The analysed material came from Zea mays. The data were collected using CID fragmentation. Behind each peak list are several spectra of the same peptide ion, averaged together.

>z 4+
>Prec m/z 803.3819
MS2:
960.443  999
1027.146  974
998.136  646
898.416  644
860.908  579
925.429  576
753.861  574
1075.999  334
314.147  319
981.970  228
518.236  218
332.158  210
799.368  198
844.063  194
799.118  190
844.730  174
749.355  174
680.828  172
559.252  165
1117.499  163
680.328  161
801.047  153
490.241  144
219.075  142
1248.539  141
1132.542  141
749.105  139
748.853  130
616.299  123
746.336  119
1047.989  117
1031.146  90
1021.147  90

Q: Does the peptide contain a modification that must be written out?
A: Affirmative: carbamidomethylation on C23.

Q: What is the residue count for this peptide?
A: 26 residues.

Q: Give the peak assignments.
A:
y10^2+: 616.299
y11^2+: 680.328
y12^2+: 753.861
y14^2+: 860.908
y15^2+: 925.429
y16^2+: 981.970
y18^2+: 1075.999
y19^2+: 1132.542
y20^3+: 801.047
y21^3+: 844.063
y22^3+: 898.416
y23^3+: 960.443
y24^3+: 998.136
y24^4+: 748.853
y25^3+: 1027.146
b2: 219.075
b3: 332.158
b4: 518.236
b9: 1117.499
b9^2+: 559.252
b10: 1248.539
b3-H2O: 314.147
a4: 490.241
p-NH3^4+: 799.118
y11^2+ M+1: 680.828
y24^4+ M+1: 749.105
y24^4+ M+2: 749.355
p-NH3^4+ M+1: 799.368

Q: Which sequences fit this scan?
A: MSLWYEHLGMLEDVFQRPESVEC[+57.0215]VQK
Posterior probability: 0.99